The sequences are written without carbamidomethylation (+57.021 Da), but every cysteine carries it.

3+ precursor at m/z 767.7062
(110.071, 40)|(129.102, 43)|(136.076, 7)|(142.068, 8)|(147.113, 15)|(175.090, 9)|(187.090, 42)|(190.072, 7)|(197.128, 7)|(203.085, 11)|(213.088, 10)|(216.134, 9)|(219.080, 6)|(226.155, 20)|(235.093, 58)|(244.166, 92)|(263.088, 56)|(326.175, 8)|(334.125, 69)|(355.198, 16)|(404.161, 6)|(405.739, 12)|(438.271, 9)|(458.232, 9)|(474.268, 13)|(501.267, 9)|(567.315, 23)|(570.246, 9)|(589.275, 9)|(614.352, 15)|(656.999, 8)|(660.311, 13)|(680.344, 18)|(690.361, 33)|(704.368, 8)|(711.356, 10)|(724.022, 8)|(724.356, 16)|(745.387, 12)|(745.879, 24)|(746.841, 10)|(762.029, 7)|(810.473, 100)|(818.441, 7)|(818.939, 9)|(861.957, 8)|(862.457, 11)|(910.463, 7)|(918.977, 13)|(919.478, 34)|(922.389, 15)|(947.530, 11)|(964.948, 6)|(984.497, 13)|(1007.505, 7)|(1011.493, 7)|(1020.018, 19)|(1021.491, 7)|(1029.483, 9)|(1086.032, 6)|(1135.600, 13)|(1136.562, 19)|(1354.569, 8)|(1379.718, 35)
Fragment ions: 147.11 [y1 +K], 244.17 [y2 +P], 501.27 [y4 +QE], 614.35 [y5 +L], 810.47 [y7 +PV], 405.74 [y7^2+], 947.53 [y8 +H], 474.27 [y8^2+], 1135.60 [y10 +GM], 1379.72 [y12 +PF], 690.36 [y12^2+], 818.44 [y14^2+ +KQ], 861.96 [y15^2+ +S], 918.98 [y16^2+ +N], 984.50 [y17^2+ +M], 1020.02 [y18^2+ +A], 680.34 [y18^3+], 724.02 [y19^3+ +M], 263.09 [b2 +MM], 334.13 [b3 +A], 922.39 [b8], 1354.57 [b12], 964.95 [b17^2+], 1029.48 [b18^2+ +E], 129.10 [y1-H2O], 226.16 [y2-H2O], 355.20 [y3-H2O], 745.39 [y13-H2O^2+], 745.88 [y13-NH3^2+], 910.46 [y16-NH3^2+], 1011.49 [y18-NH3^2+], 235.09 [a2], 762.03 [precursor-NH3^3+], 175.09 [int(MA-CO)], 197.13 [int(PV)], 203.09 [int(MA)], 216.13 [int(SK)], 404.16 [int(AMNS)], 438.27 [int(PVLQ)], 567.32 [int(PVLQE)], 570.25 [int(PFGMH)], 110.07 [imm H], 724.36 [y19^3+ M+1], 818.94 [y14^2+ M+1], 862.46 [y15^2+ M+1]
Sequence: MMAMNSKQPFGMHPVLQEPK
How sure: 0.99
Mods: none; Calculated monoisotopic mass: 2300.0938 Da; Precursor mass error: +1.3 ppm; Bond coverage: 15 of 19; Order not shown by the fragments: K7-Q8, P9-F10, G11-M12, P14-V15

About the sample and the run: Sample details: run type: standard. Fragmentation was done with HCD. Origin: chemical peptide synthesis.